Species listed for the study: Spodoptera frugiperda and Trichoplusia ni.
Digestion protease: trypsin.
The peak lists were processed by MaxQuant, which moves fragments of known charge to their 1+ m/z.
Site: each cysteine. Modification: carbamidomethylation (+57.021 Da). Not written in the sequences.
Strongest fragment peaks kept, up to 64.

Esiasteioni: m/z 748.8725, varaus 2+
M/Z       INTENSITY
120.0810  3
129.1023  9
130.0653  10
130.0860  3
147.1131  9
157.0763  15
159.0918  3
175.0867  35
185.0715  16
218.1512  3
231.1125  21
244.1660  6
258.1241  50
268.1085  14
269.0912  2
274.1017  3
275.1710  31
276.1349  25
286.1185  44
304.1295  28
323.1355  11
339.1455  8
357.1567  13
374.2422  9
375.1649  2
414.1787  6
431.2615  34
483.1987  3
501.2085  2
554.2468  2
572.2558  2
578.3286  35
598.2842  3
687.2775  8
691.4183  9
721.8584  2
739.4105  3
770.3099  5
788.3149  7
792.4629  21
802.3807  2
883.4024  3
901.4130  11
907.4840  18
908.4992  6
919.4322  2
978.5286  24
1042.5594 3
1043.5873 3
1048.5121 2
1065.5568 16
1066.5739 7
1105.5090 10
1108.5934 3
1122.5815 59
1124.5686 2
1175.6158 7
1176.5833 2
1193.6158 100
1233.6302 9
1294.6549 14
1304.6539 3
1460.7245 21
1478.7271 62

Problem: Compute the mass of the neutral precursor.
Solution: With 1.00728 as the proton mass, (m/z − 1.00728) × 2 = 1495.730 Da.

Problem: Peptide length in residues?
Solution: 15 residues long.

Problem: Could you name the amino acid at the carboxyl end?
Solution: Lysine (K)

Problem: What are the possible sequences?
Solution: W[Oxidation]TAGSADTLFGVGAK [90%]

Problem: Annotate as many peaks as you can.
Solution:
- y1, 147.1131
- y2, 218.1512
- y3, 275.1710
- y4, 374.2422
- y5, 431.2615
- y6, 578.3286
- y7, 691.4183
- y8, 792.4629
- y9, 907.4840
- y10, 978.5286
- y11, 1065.5568
- y12, 1122.5815
- y13, 1193.6158
- y14, 1294.6549
- b2, 304.1295
- b3, 375.1649
- y1-H2O, 129.1023
- y1-NH3, 130.0860
- y13-H2O, 1175.6158
- y13-NH3, 1176.5833
- b2-H2O, 286.1185
- b3-H2O, 357.1567
- b4-H2O, 414.1787
- b5-H2O, 501.2085
- b6-H2O, 572.2558
- b7-H2O, 687.2775
- b8-H2O, 788.3149
- b9-H2O, 901.4130
- b11-H2O, 1105.5090
- a1, 175.0867
- a2, 276.1349
- internal SAD, 274.1017
- F immonium, 120.0810
- W immonium, 159.0918

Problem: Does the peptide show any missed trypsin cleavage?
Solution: No site was missed.

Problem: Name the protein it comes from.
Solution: SFRICE_000369 (SFRICE_000369, A0A2H1WGN4, Spodoptera frugiperda), residues 253 to 267 (other genes whose proteins hold it: 2).

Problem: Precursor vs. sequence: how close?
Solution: Referenced to the computed m/z of 748.8726, the error is -0.2 ppm.